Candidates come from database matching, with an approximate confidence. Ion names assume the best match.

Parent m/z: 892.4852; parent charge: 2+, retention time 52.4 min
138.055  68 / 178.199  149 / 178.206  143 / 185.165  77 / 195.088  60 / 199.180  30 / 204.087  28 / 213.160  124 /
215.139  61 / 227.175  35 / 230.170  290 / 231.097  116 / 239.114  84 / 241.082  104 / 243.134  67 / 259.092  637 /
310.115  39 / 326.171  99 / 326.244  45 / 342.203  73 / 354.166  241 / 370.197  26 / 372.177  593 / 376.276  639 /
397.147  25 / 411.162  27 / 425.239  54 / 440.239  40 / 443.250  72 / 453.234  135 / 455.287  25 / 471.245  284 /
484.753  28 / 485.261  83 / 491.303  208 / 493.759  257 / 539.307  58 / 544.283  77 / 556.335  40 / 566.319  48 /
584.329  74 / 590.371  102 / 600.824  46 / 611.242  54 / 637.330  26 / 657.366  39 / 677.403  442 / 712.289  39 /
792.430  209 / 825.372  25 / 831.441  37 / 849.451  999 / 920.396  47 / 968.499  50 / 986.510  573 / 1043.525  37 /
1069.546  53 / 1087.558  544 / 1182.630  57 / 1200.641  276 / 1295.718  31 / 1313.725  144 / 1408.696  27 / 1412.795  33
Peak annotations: 376.28 [y1+], 491.30 [y2+], 590.37 [y3+], 677.40 [y4+], 792.43 [y5+], 849.45 [y6+], 986.51 [y7+], 493.76 [y7++], 1087.56 [y8+], 544.28 [y8++], 1200.64 [y9+], 600.82 [y9++], 1313.73 [y10+], 657.37 [y10++], 1412.80 [y11+], 259.09 [b2+], 372.18 [b3+], 471.25 [b4+], 584.33 [b5+], 1408.70 [b13+], 831.44 [y6-H2O+], 968.50 [y7-H2O+], 484.75 [y7-H2O++], 1069.55 [y8-H2O+], 1182.63 [y9-H2O+], 1295.72 [y10-H2O+], 241.08 [b2-H2O+], 354.17 [b3-H2O+], 453.23 [b4-H2O+], 566.32 [b5-H2O+], 231.10 [a2+], 443.25 [a4+], 556.34 [a5+], 185.17 [internal IV-CO], 195.09 [internal HG], 199.18 [internal LL-CO], 213.16 [internal IV], 215.14 [internal LT], 227.18 [internal LL], 239.11 [internal TH], 243.13 [internal EI], 310.12 [internal HGD], 326.24 [internal IVL], 342.20 [internal EIV], 397.15 [internal HGDS], 411.16 [internal THGD], 455.29 [internal EIVL], 230.17 [intact tag]
Likeliest peptide: EEIVLLTHGDSVDK[+229.1629]
Posterior probability: 99%
Next best: -
Theoretical neutral mass: 1782.9566 Da
Mass error: -0.4 ppm
Share of listed intensity explained: 89%
Bond coverage: 12 of 13
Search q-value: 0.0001
Organism: Mus musculus
Residues the ladder does not order: none

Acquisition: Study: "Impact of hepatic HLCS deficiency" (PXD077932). The sample was prepared from Mus musculus. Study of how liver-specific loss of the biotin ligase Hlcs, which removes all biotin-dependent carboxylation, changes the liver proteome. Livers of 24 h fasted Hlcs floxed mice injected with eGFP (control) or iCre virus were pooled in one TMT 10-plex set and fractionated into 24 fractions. The sample: run type: fraction series; material: liver; genotype: Hlcs floxed; time: 24 h fasted; tmt mix: eGFP-injected control and iCre-injected Hlcs liver knockout; fraction: 10. Proteolysis: trypsin. Tandem mass spectra were obtained on Orbitrap Fusion Lumos by means of HCD fragmentation.